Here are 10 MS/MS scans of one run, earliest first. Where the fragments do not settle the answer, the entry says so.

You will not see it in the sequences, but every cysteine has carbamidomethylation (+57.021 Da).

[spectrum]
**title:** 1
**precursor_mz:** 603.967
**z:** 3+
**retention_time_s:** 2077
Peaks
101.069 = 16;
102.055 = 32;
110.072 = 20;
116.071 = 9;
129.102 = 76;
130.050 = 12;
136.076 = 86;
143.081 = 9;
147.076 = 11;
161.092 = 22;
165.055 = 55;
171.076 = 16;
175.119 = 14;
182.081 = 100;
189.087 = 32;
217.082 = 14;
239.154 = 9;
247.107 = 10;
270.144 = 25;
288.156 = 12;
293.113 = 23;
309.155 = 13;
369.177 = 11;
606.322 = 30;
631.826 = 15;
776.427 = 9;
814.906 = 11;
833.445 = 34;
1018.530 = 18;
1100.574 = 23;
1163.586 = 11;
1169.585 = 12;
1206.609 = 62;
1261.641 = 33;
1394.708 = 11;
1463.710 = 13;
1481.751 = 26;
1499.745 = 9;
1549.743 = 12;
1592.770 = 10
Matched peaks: y1+ +Y at 182.081; b2+ +TS at 189.087; b3+ +V at 288.156; b15+ at 1499.745; b16++ +E at 814.906; y2-H2O+ at 293.113; b2-H2O+ at 171.076; b3-H2O+ at 270.144; b12-NH3++ at 606.322; b14-H2O+ at 1394.708; b15-H2O+ at 1481.751; a2+ at 161.092; SE internal at 217.082; PPSS internal at 369.177; imm. E at 102.055; imm. Y at 136.076
Candidates:
  TSVATKKTEQGPPSSEY: 0.90
Share of listed intensity explained: 48%
Organism: Mus musculus
Neutral mass: 1808.879 Da
Order not fixed by the main ion series: T1-S2, A4-S15

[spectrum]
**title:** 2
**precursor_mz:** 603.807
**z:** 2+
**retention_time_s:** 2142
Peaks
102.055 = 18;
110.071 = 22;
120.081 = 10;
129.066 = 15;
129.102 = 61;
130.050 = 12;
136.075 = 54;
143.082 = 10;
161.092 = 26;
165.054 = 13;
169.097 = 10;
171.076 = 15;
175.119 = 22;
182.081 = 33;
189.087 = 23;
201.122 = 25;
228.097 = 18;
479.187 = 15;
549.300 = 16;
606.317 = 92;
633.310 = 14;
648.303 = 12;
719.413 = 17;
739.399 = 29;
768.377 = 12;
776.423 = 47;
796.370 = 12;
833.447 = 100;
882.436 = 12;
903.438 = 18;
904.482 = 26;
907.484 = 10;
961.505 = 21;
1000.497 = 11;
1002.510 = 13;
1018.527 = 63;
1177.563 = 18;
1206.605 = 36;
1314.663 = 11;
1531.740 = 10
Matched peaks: y5+ at 549.300; y6+ +G at 606.317; y8+ +GL at 776.423; y9+ +G at 833.447; y10+ +A at 904.482; y11+ +G at 961.505; y12+ +G at 1018.527; b2+ +TS at 189.087; b2-H2O+ at 171.076; b3-H2O+ at 228.097; a2+ at 161.092; parent+ at 1206.605; GA internal at 129.066; SL internal at 201.122
Candidates:
  TSGGAGGLGSLRSS: 0.99
Share of listed intensity explained: 52%
Organism: Mus musculus
Neutral mass: 1205.599 Da
Order not fixed by the main ion series: T1-S2, G7-L8, S10-S14

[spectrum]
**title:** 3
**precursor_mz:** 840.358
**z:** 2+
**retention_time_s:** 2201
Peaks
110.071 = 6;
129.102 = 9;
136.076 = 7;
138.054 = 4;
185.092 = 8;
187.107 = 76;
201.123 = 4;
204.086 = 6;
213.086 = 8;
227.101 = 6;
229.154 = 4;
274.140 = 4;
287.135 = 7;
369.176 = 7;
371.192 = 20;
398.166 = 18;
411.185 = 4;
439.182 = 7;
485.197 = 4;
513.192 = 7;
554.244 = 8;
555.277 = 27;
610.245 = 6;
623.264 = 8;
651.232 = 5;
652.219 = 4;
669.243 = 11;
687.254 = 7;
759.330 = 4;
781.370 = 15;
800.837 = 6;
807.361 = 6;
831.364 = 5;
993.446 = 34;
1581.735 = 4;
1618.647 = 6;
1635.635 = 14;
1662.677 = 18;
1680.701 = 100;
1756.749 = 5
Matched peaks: y2+ +PA at 187.107; y3+ +S at 274.140; y4+ +P at 371.192; y6+ +PS at 555.277; y8+ +PE at 781.370; y10+ +PD at 993.446; b7+ at 687.254; b7-H2O+ at 669.243; PSPS internal at 369.176; PDGQ internal at 398.166; PEPS internal at 411.185; PDPE internal at 439.182; PDGQPD internal at 610.245; PDPEPS internal at 623.264
Candidates:
  DSSPDGQPDPEPSPSPA: 0.90
Share of listed intensity explained: 48%
Organism: Mus musculus
Neutral mass: 1678.701 Da
Order not fixed by the main ion series: D1-Q7, P8-D9, P10-E11, P12-S13, P16-A17

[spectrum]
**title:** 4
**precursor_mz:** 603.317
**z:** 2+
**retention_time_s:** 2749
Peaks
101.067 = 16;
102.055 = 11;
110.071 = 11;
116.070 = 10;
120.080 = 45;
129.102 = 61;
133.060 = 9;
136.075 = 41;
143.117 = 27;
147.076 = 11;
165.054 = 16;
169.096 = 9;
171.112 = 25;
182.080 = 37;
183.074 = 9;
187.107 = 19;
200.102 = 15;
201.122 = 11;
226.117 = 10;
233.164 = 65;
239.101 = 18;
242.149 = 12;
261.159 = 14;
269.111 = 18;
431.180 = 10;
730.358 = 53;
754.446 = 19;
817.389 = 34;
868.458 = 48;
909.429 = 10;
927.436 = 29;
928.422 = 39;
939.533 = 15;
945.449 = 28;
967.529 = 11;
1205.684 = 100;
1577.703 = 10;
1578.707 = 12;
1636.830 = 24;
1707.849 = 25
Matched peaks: y1+ +Y at 182.080; y2+ +G at 239.101; b9+ at 868.458; b10+ +V at 967.529; a10+ at 939.533; imm. Y at 136.075
Candidates:
  RAQPSASLGVGY: 0.90
Share of listed intensity explained: 17%
Neutral mass: 1204.619 Da
Order not fixed by the main ion series: R1-G9

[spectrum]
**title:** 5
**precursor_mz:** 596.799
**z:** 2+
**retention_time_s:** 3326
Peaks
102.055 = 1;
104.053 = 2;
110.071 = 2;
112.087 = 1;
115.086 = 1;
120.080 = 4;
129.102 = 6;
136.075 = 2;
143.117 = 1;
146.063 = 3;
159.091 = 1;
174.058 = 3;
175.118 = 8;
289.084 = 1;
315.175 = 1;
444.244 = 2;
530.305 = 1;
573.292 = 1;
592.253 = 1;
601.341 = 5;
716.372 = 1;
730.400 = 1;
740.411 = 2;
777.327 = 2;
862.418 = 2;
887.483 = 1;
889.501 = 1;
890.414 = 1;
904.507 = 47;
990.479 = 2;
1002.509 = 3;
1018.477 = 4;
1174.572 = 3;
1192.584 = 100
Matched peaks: y1+ +R at 175.118; y4+ +NLQ at 530.305; y5+ +A at 601.341; b5+ at 592.253; b7+ +AN at 777.327; b8+ +L at 890.414; b9+ +Q at 1018.477; a9+ at 990.479; parent+ at 1192.584; imm. E at 102.055; imm. R-NH3 at 112.087; imm. Y at 136.075
Candidates:
  YDEAIANLQR: 0.75
Neutral mass: 1191.583 Da

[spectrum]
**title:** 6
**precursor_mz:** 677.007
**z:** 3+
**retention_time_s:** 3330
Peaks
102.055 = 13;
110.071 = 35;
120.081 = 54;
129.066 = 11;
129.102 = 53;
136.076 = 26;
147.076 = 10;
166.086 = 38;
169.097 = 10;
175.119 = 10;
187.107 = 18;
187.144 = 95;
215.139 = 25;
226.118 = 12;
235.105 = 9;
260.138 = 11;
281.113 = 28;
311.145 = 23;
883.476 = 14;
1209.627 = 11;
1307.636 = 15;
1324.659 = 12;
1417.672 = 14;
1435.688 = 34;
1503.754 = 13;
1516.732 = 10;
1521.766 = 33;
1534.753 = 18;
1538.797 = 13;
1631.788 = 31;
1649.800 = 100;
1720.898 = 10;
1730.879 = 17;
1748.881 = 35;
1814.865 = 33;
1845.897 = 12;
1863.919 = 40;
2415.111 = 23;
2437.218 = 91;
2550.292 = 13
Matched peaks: y1+ +F at 166.086; y2+ +D at 281.113; y15+ at 1814.865; b2+ +TI at 215.139; b10+ at 1209.627; b13+ +SPQ at 1521.766; b15+ +QV at 1748.881; b16+ +D at 1863.919; b13-H2O+ at 1503.754; b15-H2O+ at 1730.879; b16-H2O+ at 1845.897; a2+ at 187.144; a15+ at 1720.898; PQ internal at 226.118; imm. E at 102.055; imm. H at 110.071; imm. F at 120.081
Candidates:
  TISEEERKVHSPQQVDF: 0.90
Share of listed intensity explained: 47%
Organism: Mus musculus
Neutral mass: 2027.999 Da
Order not fixed by the main ion series: T1-I2, S3-H10, S11-Q13, Q14-V15

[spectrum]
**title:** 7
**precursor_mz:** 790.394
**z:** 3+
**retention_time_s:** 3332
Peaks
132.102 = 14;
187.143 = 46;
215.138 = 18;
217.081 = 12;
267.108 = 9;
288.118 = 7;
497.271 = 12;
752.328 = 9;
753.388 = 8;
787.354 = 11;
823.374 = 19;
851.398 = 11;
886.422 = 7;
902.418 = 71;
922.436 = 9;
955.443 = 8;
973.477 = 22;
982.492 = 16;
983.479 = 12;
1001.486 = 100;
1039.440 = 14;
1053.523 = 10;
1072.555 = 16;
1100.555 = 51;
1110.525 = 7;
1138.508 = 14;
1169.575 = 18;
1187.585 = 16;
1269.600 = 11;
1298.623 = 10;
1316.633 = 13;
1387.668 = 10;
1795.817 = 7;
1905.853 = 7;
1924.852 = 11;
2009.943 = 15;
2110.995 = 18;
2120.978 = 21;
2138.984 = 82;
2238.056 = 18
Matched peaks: y1+ +L at 132.102; y4+ +HEV at 497.271; y6+ +QQ at 753.388; y8+ +TQ at 982.492; y9+ +A at 1053.523; y11+ +SE at 1269.600; b2+ +TI at 215.138; b8+ at 902.418; b9+ +V at 1001.486; b10+ +V at 1100.555; b11+ +S at 1187.585; b12+ +E at 1316.633; b13+ +A at 1387.668; b18+ at 2009.943; b19+ +E at 2138.984; b20+ +V at 2238.056; b9-H2O+ at 983.479; b11-H2O+ at 1169.575; b12-H2O+ at 1298.623; b19-H2O+ at 2120.978; b20-H2O++ at 1110.525; a2+ at 187.143; a10+ at 1072.555; a19+ at 2110.995; SE internal at 217.081; HE internal at 267.108; SEA internal at 288.118
Candidates:
  TIETRDGEVVSEATQQQHEVL: 0.99
Share of listed intensity explained: 81%
Organism: Mus musculus
Neutral mass: 2368.160 Da
Order not fixed by the main ion series: T1-I2, E3-E8, T14-Q15

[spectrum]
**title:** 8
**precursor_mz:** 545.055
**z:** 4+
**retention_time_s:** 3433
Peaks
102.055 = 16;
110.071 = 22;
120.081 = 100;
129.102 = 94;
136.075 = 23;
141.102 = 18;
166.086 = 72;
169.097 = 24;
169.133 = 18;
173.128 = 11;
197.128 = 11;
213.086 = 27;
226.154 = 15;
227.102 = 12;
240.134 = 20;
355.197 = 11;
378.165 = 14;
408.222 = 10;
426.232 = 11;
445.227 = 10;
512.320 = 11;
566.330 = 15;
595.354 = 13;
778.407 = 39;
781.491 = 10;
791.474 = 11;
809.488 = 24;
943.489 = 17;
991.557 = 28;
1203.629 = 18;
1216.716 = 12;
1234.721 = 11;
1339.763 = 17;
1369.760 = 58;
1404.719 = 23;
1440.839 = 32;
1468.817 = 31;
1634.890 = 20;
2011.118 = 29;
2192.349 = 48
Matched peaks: y1+ +F at 166.086; y3+ +PD at 378.165; y9+ at 943.489; b5+ at 512.320; b8+ +TPV at 809.488; b12+ at 1234.721; b2-NH3+ at 169.097; b6-H2O+ at 595.354; b8-H2O+ at 791.474; b12-H2O+ at 1216.716; a8+ at 781.491; PEK internal at 355.197; PEKA internal at 426.232; PPKAAT internal at 566.330; imm. E at 102.055; imm. F at 120.081
Candidates:
  KGTPKTPVPEKAPPKAATPDF: 0.90
Share of listed intensity explained: 37%
Organism: Mus musculus
Neutral mass: 2176.191 Da
Order not fixed by the main ion series: K1-K5, T6-V8, P9-A12, P13-T18, P19-D20

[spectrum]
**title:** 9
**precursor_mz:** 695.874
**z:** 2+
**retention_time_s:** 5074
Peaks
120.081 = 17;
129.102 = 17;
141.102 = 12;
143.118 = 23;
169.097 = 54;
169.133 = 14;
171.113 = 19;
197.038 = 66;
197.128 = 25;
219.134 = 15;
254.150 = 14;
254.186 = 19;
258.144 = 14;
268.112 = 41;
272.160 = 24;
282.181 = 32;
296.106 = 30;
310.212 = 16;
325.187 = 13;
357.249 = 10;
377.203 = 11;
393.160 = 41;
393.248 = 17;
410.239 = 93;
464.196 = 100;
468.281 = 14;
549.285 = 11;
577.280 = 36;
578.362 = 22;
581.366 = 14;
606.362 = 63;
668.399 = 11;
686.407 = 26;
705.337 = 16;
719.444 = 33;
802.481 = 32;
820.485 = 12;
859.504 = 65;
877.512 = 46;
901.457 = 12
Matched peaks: y2+ +LS at 219.134; y4+ +SA at 377.203; b3+ +ALS at 272.160; b9+ at 901.457; b3-H2O+ at 254.150
Candidates:
  ALSSLDKEGLSALS: 0.90
Share of listed intensity explained: 7%
Organism: Mus musculus
Neutral mass: 1389.733 Da
Order not fixed by the main ion series: A1-S3, S4-G9, S11-A12, L13-S14

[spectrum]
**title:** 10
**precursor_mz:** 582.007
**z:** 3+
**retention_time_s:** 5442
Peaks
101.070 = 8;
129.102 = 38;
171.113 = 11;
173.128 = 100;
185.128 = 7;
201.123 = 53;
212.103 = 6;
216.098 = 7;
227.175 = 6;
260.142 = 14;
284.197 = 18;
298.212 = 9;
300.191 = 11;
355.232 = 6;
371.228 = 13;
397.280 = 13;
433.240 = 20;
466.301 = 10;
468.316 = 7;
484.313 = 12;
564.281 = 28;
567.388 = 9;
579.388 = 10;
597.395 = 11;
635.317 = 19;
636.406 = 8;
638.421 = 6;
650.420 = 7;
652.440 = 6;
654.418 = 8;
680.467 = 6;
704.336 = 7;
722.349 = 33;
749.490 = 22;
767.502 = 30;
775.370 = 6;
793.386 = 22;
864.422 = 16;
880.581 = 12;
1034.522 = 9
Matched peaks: y4+ at 433.240; y5+ +M at 564.281; y6+ +A at 635.317; y7+ +S at 722.349; y8+ +A at 793.386; y9+ +A at 864.422; y11+ +GL at 1034.522; b2+ +TV at 201.123; b3+ +V at 300.191; b4+ +A at 371.228; b5+ +I at 484.313; b6+ +L at 597.395; b8+ +LG at 767.502; b9+ +L at 880.581; y7-H2O+ at 704.336; y8-H2O+ at 775.370; b5-H2O+ at 466.301; b6-H2O+ at 579.388; b8-H2O+ at 749.490; a2+ at 173.128; VA internal at 171.113; AI internal at 185.128; SQ internal at 216.098; IL internal at 227.175; MK internal at 260.142; VAI internal at 284.197; AIL internal at 298.212; LGLA internal at 355.232; VAIL internal at 397.280; imm. Q at 101.070
Candidates:
  TVVAILLGLAASAMKSQA: 0.99
Share of listed intensity explained: 84%
Organism: Mus musculus
Neutral mass: 1742.999 Da
Order not fixed by the main ion series: T1-V2, K15-A18

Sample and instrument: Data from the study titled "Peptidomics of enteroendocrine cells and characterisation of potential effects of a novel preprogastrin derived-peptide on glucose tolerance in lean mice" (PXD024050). Taxon: Mus musculus. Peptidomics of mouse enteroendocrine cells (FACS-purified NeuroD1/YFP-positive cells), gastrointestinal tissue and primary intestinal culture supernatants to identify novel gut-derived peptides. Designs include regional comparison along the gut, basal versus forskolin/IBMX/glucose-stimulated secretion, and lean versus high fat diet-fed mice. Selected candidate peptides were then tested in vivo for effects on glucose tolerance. Keep in mind that nobody digested this sample with a protease before measuring it. Instrument: Q Exactive.